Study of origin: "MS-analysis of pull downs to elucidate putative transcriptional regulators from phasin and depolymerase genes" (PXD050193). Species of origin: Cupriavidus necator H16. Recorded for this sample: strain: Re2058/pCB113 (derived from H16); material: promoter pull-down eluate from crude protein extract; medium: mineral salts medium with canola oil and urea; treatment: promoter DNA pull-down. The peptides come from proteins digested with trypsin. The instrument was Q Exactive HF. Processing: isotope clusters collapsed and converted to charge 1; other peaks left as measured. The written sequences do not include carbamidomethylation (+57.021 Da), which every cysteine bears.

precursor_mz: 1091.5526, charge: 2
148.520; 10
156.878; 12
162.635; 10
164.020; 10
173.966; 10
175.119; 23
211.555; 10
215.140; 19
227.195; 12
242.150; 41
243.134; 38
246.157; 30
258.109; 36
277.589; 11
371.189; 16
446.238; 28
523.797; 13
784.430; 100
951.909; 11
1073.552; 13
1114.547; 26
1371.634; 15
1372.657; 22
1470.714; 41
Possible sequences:
1) ELLQEVVEQSQDPLQAEAR 90%
PTMs: none; Formula: C92H152N26O35; Calculated monoisotopic mass: 2181.0913 Da; Precursor error: -0.3 ppm; Bond coverage: 7 of 18; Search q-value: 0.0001; Neutral mass: 2181.091 Da; Stretches of unproven order: E1-L2, L3-V6, V7-Q9, S10-D12, P13-Q15, A16-E17
Matched peaks: 175.12 = y1, 215.14 = a2, 242.15 = internal LQ, 243.13 = b2, 246.16 = y2, 258.11 = internal QE, 371.19 = internal LQE, 446.24 = y4, 784.43 = y7, 1114.55 = y10, 1470.71 = y13